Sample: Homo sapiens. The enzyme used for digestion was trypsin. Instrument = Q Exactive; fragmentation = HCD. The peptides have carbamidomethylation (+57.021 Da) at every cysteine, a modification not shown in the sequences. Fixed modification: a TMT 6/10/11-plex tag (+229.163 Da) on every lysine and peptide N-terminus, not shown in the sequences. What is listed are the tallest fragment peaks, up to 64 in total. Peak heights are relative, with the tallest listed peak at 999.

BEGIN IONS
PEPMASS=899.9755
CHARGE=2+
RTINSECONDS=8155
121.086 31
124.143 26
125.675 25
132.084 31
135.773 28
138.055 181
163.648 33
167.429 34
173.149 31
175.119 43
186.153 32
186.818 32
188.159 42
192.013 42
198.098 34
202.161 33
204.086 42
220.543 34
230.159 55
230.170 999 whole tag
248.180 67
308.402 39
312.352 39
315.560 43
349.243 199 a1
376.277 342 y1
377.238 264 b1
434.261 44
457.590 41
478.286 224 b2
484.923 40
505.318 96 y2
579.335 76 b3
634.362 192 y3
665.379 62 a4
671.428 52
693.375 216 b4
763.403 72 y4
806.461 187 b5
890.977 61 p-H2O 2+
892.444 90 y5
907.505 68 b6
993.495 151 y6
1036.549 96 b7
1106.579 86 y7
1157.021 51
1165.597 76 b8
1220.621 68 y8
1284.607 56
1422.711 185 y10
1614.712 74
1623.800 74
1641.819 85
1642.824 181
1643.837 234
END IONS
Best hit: FTTNLTEEEEK
Match probability: 0.99
Monoisotopic mass: 1797.9402 Da | Bond coverage: 10 of 10 | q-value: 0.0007 | Protein's organism: Homo sapiens | Peptide ends: one end was not made by the enzyme